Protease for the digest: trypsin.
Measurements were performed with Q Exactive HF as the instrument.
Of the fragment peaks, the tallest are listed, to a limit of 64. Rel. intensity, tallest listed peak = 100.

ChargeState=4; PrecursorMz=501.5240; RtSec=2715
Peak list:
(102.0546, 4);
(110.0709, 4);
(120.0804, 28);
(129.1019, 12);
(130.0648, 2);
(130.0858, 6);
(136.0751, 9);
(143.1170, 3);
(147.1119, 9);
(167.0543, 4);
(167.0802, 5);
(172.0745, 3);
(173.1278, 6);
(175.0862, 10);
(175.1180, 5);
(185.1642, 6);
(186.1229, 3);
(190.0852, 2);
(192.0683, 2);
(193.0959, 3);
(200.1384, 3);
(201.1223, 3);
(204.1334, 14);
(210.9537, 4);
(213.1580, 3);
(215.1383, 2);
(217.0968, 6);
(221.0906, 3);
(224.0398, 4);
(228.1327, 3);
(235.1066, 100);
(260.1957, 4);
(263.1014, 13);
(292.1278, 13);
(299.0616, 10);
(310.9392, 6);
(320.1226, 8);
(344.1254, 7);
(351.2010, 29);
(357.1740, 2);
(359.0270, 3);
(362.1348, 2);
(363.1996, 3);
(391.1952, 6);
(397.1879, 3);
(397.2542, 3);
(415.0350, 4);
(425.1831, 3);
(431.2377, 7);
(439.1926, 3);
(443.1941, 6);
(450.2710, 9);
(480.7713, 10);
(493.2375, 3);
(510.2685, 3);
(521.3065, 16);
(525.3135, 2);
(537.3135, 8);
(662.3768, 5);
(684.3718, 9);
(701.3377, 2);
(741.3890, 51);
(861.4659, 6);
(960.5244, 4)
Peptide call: EMTVIENLLVAQHQHLK (prob. 0.99)
Modifications: none | Chemical formula: C88H147N25O26S | Monoisotopic mass: 2002.0670 Da | Error: -0.0 ppm | Cleavages seen: 9 of 16 | Residues whose order the peaks leave open: E1-T3, V4-L8, A11-Q12
Fragment matches: 147.1119 is y(1), 260.1957 is y(2), 397.2542 is y(3), 525.3135 is y(4), 662.3768 is y(5), 861.4659 is y(7), 431.2377 is y(7)++, 960.5244 is y(8), 480.7713 is y(8)++, 537.3135 is y(9)++, 362.1348 is b(3), 129.1019 is y(1)-H2O, 130.0858 is y(1)-NH3, 344.1254 is b(3)-H2O, 443.1941 is b(4)-H2O, 102.0546 is a(1), 110.0709 is imm(H)
Looks chimeric with: DFGYAVFGK (2+, m/z 502.25): 204.1334 is y(2), 263.1014 is b(2), 320.1226 is b(3), 351.2010 is y(3), 450.2710 is y(4), 521.3065 is y(5), 684.3718 is y(6), 741.3890 is y(7)